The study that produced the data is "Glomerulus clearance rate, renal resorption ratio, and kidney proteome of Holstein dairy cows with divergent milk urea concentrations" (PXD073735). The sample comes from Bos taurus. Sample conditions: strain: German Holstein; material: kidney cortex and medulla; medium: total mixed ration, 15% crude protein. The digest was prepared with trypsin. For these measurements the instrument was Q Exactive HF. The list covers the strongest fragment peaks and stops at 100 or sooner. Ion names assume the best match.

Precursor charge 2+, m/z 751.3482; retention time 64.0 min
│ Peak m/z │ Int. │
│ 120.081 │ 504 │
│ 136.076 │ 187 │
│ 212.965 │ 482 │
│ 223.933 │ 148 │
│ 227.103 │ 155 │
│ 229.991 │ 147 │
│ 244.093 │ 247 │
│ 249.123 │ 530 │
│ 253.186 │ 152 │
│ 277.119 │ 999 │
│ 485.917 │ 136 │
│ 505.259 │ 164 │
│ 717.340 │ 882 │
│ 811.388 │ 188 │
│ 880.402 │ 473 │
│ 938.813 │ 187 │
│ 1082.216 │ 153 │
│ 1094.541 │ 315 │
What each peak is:
m/z 505.26: y5
m/z 717.34: y7 +PD
m/z 880.40: y8 +Y
m/z 1094.54: y10 +TL
m/z 277.12: b2 +FE
m/z 249.12: a2
m/z 120.08: imm(F)
m/z 136.08: imm(Y)
What it could be:
1) FEMTLYPDATEGK (0.90)
Explained intensity: 67%
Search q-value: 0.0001
Source protein: Vacuolar protein sorting 13 homolog C (VPS13C, E1BPX1)
Species: Bos taurus
Precursor neutral mass: 1500.682 Da